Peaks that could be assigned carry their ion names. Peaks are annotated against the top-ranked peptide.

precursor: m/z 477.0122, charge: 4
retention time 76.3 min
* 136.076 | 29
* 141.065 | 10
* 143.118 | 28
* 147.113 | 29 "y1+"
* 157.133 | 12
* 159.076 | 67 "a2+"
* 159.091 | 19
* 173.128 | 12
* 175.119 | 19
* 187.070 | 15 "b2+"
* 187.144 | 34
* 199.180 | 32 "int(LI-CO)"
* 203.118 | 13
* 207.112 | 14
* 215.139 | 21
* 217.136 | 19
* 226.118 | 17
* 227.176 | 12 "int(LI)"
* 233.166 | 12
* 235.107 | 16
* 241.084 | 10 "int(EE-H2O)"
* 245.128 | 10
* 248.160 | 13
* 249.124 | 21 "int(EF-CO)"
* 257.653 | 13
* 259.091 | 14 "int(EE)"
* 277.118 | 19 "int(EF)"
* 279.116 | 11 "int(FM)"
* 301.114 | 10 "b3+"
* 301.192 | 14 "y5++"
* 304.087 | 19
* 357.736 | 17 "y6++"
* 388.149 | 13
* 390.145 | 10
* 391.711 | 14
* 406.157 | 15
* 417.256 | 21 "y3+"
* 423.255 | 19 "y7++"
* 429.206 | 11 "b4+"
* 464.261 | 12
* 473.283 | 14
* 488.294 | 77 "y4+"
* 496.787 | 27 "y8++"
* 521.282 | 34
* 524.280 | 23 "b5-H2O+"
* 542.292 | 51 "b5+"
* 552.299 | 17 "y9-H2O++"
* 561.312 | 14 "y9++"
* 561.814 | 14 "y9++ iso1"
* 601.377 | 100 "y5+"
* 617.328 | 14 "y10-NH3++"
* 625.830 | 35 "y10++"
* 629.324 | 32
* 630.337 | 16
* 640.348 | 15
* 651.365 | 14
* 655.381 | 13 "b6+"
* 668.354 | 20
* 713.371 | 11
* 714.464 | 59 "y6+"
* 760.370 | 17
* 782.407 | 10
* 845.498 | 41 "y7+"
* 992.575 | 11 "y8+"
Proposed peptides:
- DANKLIEEFMLLANRK [0.99]
Modified residues: none
Molecular formula: C84H141N23O25S
Monoisotopic mass: 1904.0190 Da
Share of listed intensity explained: 59%
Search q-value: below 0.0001
Order not shown by the fragments: D1-A2, N14-R15

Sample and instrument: Sample: Maribacter sp. MAR_2009_72. Sample conditions: strain: MAR_2009_72 (DSM 29384); material: cells; medium: HaHa_100V with 0.3 g/L casamino acids; treatment: galactose; dose: 2 g/L; time: harvest at OD600 0.25. Protease used: trypsin. Instrument = Q Exactive HF; fragmentation = HCD.